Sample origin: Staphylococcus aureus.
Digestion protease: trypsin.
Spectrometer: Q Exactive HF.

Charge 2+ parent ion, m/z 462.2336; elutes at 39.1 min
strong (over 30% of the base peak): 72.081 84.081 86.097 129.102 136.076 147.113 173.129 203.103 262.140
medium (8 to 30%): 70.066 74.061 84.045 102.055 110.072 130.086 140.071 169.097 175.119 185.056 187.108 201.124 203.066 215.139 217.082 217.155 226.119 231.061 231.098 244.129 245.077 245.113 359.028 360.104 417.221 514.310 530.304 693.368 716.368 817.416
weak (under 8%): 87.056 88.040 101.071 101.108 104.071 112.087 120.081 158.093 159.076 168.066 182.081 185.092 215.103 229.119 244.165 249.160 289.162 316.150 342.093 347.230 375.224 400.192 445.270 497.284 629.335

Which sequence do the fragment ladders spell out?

Neutral precursor mass: 922.453 Da, from m/z 462.2336 at charge 2+.

y ladder as read from the C-terminus, with water plus a proton (19.018) as the base:
y1 175.119: +156.101 = R
y2 289.162: +114.043 = N
y3 417.221: +128.059 = Q
y4 530.304: +113.083 = L/I
y5 693.368: +163.064 = Y
MH+ minus the last y ion: 230.09 = possibly E + T, or M + V (order not shown)

From these steps alone: <230.09>YLQNR. Mass does not tell L from I, so L stands for either.

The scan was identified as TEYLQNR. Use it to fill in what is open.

Gap 230.09 -> TE (230.090)
The whole peptide comes to 922.451 Da, against 922.453 measured.

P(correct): 99%
Labelled peaks: 175.119 [y1 +R]; 289.162 [y2 +N]; 417.221 [y3 +Q]; 530.304 [y4 +L]; 693.368 [y5 +Y]; 231.098 [b2 +TE]; 158.093 [y1-NH3]; 400.192 [y3-NH3]; 74.061 [a1]; 203.103 [a2]; 84.045 [E-H2O immonium]; 86.097 [L/I immonium]; 87.056 [N immonium]; 101.071 [Q immonium]; 102.055 [E immonium]; 112.087 [R-NH3 immonium]; 136.076 [Y immonium]